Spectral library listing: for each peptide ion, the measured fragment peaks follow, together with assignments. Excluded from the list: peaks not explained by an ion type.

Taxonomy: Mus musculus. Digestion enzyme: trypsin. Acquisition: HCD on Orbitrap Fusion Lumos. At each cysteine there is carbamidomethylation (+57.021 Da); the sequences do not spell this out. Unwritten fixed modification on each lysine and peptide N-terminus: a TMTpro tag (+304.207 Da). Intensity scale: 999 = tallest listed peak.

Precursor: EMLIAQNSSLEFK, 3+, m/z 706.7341
101.071 58 immonium Q
120.081 184 immonium F
173.129 72 internal SL-CO
200.103 191 internal AQ
201.124 51 internal SL
243.109 86 internal QN
243.135 53 internal LE
305.216 160 cleaved tag
314.147 65 internal AQN
434.256 170 b1
451.321 791 y1
565.299 370 b2
598.389 551 y2
650.389 97 a3
678.383 999 b3
709.419 150 y3-H2O
727.433 394 y3
763.478 67 a4
791.468 843 b4
840.517 147 y4
862.504 504 b5
927.550 152 y5
990.567 169 b6
1104.606 59 b7
Confidence: secure, 99%

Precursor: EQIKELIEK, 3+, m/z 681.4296
305.215 547 cleaved tag
434.257 482 b1
451.320 999 y1
554.354 265 b4²⁺
562.313 319 b2
580.364 864 y2
618.876 606 b5²⁺
675.417 787 b6²⁺
684.443 120 y6²⁺
693.447 546 y3
731.963 417 b7²⁺
796.485 377 b8²⁺
805.013 172 y8²⁺
805.516 191 y8²⁺ 13C
806.535 305 y4
935.574 540 y5
1236.746 141 b5
Confidence: secure, 99%

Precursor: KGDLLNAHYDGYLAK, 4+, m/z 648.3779
110.071 674 immonium H
136.076 150 immonium Y
305.215 117 cleaved tag
451.321 389 y1
455.286 392 b3²⁺
486.629 235 b8³⁺
511.828 201 b4²⁺
522.358 563 y2
540.985 82 b9³⁺
568.370 204 b5²⁺
579.326 377 b10³⁺
598.334 361 b11³⁺
625.393 721 b6²⁺
635.442 302 y3
643.878 63 prec-H2O⁴⁺
652.689 110 b12³⁺
660.911 999 b7²⁺
729.441 89 b8²⁺
798.505 72 y4
855.528 187 y5
970.555 219 y6
1133.620 126 y7
Confidence: secure, 99%

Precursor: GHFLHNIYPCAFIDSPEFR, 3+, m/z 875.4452
110.071 512 immonium H
120.081 185 immonium F
136.076 212 immonium Y
175.119 282 y1
305.215 473 cleaved tag
322.187 191 y2
365.193 126 internal LHN
448.758 412 b5²⁺
499.295 246 b2
505.778 999 b6²⁺
562.322 215 b7²⁺
635.316 654 y5
646.364 250 b3
750.347 197 y6
759.446 641 b4
1081.537 150 y9
1338.614 690 y11
Confidence: secure, 99%